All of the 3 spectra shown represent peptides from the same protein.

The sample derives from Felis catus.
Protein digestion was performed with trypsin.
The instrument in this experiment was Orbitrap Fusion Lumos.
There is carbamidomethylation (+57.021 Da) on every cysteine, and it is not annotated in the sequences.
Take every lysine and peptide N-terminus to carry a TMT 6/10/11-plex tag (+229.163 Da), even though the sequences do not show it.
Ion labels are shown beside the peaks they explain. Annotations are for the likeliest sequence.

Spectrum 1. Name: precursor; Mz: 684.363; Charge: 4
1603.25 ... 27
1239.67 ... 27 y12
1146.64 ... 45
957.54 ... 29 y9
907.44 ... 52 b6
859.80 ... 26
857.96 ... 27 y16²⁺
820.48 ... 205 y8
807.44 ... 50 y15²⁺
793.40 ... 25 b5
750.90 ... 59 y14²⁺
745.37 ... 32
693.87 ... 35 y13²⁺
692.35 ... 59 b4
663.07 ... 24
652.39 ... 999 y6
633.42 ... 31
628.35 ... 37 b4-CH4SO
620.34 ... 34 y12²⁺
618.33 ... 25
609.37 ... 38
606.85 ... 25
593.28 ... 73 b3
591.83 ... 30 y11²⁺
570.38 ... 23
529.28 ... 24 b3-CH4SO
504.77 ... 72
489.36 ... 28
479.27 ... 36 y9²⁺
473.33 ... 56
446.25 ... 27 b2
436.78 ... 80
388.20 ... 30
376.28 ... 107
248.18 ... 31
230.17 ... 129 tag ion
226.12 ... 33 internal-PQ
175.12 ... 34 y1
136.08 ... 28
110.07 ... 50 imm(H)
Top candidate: DTM[+15.9949]VTNLTLNFGPQHPAAHGVLR
Confidence: secure, 99%

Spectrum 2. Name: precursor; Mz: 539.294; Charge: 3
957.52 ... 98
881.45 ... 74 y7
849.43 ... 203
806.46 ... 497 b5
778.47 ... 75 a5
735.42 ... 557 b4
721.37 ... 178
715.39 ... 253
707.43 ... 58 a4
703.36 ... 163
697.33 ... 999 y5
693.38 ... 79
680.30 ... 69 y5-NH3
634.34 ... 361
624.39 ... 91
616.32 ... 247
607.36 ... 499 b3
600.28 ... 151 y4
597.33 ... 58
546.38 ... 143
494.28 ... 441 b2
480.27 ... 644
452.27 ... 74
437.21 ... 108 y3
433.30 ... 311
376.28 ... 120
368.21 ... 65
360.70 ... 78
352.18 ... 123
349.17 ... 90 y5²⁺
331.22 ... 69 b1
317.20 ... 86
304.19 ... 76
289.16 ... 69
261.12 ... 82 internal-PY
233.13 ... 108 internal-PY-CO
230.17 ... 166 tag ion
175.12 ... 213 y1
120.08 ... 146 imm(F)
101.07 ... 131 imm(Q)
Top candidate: TYLQALPYFDR
Confidence: secure, 99%

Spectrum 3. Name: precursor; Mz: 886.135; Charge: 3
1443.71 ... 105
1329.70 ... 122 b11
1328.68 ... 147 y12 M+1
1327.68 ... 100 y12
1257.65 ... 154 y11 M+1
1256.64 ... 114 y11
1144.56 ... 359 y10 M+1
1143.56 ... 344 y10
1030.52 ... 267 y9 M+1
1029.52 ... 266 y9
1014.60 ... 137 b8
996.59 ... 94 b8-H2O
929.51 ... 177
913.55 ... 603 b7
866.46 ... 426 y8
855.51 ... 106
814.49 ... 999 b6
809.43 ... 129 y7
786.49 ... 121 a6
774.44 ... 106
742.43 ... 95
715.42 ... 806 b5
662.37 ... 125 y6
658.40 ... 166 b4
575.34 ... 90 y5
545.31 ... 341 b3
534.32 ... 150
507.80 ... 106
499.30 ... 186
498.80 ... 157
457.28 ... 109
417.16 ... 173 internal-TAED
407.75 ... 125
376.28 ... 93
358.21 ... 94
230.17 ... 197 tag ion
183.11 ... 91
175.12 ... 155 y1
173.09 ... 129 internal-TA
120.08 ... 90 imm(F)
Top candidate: TVDIGVVTAEDALNYGFSGVMLR
Confidence: secure, 99%

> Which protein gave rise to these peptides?
NADH dehydrogenase [ubiquinone] iron-sulfur protein 2, mitochondrial (NDUFS2, A0ABI7XYQ6).

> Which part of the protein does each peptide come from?
DTMVTNLTLNFGPQHPAAHGVLR (141-163), TYLQALPYFDR (195-205), TVDIGVVTAEDALNYGFSGVMLR (339-361).

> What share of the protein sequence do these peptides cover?
Coverage: 57 of 530 residues, 11%.